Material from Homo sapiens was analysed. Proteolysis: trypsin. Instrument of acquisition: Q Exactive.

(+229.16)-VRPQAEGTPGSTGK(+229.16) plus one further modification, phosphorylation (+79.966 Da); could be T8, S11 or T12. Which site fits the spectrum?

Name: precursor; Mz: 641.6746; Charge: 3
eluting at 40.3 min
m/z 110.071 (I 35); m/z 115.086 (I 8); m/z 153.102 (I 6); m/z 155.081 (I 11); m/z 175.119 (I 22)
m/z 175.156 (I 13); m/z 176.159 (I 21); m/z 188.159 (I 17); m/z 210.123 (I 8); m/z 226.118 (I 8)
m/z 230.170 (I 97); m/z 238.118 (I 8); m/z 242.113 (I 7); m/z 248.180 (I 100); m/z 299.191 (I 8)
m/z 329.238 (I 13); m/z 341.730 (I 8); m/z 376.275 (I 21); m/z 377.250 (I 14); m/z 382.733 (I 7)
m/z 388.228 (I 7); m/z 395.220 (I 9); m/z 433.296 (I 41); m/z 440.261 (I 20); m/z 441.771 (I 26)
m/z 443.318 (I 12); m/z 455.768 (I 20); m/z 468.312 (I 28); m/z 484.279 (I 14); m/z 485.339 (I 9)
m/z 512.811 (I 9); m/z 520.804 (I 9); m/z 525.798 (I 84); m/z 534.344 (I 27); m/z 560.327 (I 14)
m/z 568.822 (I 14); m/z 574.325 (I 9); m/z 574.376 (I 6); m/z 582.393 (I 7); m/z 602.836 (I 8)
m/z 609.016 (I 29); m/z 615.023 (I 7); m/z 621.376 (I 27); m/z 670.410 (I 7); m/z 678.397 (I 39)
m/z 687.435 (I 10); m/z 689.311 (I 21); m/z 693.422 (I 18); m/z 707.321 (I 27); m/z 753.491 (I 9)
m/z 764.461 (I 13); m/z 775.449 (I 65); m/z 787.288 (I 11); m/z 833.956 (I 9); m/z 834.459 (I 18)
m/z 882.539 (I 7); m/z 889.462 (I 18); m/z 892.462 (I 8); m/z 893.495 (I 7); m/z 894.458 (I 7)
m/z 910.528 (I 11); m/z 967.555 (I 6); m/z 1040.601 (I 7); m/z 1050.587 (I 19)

site: T8 | peptide: (+229.16)-VRPQAEGT(+79.97)PGSTGK(+229.16). A fit to y4 at 621.376, y5 at 678.397 and y6 at 775.449 is obtained with T8 and not with S11. A modification at T8 accounts for y3 at 534.344, y5 at 678.397 and y6 at 775.449, whereas one at T12 does not.

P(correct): 0.99
Explained peaks:
| m/z | ion |
|---|---|
| 230.170 | whole tag |
| 525.798 | b8-H3PO4 2+ |
| 775.449 | y6 |
| 433.296 | y2 |
| 678.397 | y5 |
| 609.016 | precursor-H3PO4 3+ |
| 468.312 | b2-NH3 |
| 534.344 | y3 |
| 621.376 | y4 |
| 376.275 | y1 |
| 455.768 | b6 2+ |
| 1050.587 | b8-H3PO4 |
| 693.422 | b4-NH3 |
| 484.279 | b7 2+ |
| 329.238 | b1 |
| 764.461 | b5-NH3 |
| 155.081 | PG internal |
| 910.528 | b6 |
| 485.339 | b2 |
| 574.325 | b9-H3PO4 2+ |
| 602.836 | b10-H3PO4 2+ |
| 226.118 | PQ internal |
| 388.228 | y6 2+ |
| 882.539 | a6 |
| 582.393 | b3 |
| 893.495 | b6-NH3 |
| 242.113 | PGS internal |
| 382.733 | b5-NH3 2+ |
| 967.555 | b7 |